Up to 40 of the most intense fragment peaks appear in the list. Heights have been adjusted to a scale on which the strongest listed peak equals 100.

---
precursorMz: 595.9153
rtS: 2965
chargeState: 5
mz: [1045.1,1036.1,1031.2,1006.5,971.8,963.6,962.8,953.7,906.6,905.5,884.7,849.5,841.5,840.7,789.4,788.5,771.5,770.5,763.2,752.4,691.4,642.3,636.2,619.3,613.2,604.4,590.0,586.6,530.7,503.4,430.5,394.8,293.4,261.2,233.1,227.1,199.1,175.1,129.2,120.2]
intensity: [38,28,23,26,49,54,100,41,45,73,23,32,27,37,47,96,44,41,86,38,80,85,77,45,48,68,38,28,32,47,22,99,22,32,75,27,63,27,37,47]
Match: LLGELHNLRDQHLNNSSFVPSTSLQR (prob. 99%)
Modified residues: none | Formula: C128H207N41O41 | Theoretical neutral mass: 2974.5373 Da | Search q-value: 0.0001 | Observed mass: 2974.540 Da | Order not shown by the fragments: G3-L13, S23-Q25
Fragment annotation: 175.1: y1; 503.4: y4; 604.4: y5; 691.4: y6; 788.5: y7; 394.8: y7(2+); 227.1: b2; 770.5: b13(2+); 884.7: b15(2+); 619.3: b16(3+); 971.8: b17(2+); 1045.1: b18(2+); 586.6: y5-H2O; 1036.1: b18-H2O(2+); 199.1: a2; 120.2: Imm-F; 789.4: y7+i

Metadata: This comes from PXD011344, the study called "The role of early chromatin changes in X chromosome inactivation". The origin of the sample is Mus musculus. Experimental condition: strain: TX1072 female embryonic stem cell line or derived clone; material: embryonic stem cell nuclear extract; extract: anti-FLAG immunoprecipitation, on-bead digest. The sample was digested using trypsin. The mass spectrometer used was Orbitrap Fusion, with HCD as the fragmentation method. MS2 resolution: low (0.5 m/z tolerance).